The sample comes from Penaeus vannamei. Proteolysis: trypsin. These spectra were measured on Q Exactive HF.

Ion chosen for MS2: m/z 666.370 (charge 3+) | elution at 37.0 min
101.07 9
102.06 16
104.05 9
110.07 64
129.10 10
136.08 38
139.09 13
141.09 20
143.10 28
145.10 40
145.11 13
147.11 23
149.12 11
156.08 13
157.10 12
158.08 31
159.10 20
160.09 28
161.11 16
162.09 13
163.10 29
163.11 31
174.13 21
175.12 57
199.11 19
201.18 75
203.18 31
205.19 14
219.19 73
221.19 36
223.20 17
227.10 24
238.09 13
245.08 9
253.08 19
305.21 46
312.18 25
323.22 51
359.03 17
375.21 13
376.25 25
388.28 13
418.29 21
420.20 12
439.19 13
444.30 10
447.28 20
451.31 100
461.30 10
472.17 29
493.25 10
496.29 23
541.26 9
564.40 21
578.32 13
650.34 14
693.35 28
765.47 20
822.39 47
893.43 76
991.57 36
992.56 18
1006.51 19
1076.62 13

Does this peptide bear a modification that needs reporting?
Yes; an iTRAQ 8-plex tag on the N-terminus and an iTRAQ 8-plex tag on K13.

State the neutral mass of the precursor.
First m/z − 1.00728, then × 3: 1996.088 Da.

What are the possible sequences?
[iTRAQ8plex]-AAMDEAIPESNLK[iTRAQ8plex] 99%

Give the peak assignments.
102.06 -> immonium E, 104.05 -> immonium M, 376.25 -> b1, 447.28 -> b2, 451.31 -> y1, 496.29 -> y6++, 541.26 -> internal PESNL, 564.40 -> y2, 578.32 -> b3, 693.35 -> b4, 765.47 -> y4, 822.39 -> b5, 893.43 -> b6, 991.57 -> y6, 1006.51 -> b7

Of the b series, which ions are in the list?
b1, b2, b3, b4, b5, b6 and b7.